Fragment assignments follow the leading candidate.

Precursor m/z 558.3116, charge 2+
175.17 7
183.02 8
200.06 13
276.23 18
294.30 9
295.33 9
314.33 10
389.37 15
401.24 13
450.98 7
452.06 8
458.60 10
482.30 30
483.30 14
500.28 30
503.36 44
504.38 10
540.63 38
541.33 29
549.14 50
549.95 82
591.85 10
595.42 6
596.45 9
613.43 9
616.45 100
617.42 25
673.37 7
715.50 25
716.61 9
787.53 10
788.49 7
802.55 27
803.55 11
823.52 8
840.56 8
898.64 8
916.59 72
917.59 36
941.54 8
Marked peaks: 175.17 (y1) | 276.23 (y2) | 389.37 (y3) | 503.36 (y4) | 616.45 (y5) | 715.50 (y6) | 802.55 (y7) | 916.59 (y8) | 200.06 (b2) | 314.33 (b3) | 401.24 (b4) | 500.28 (b5) | 613.43 (b6) | 840.56 (b8) | 941.54 (b9) | 898.64 (y8-H2O) | 183.02 (b2-NH3) | 482.30 (b5-H2O) | 595.42 (b6-H2O) | 596.45 (b6-NH3) | 823.52 (b8-NH3) | 549.14 (p-H2O 2+) | 504.38 (y4 M+1) | 617.42 (y5 M+1) | 716.61 (y6 M+1) | 803.55 (y7 M+1) | 917.59 (y8 M+1)
Peptide: AQNSVLNITR [99%]
Formula: C46H82N16O16; Calculated monoisotopic mass: 1114.6095 Da; Error: -0.7 ppm; Intensity explained: 72%; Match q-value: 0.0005; Measured neutral mass: 1114.609 Da; Residues whose order the peaks leave open: A1-Q2

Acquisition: The study covers Bathymodiolus thermophilus and Bathymodiolus azoricus. Experimental condition: material: gill tissue. Protease for the digest: trypsin. Expect fragment mass errors of up to 0.5 m/z.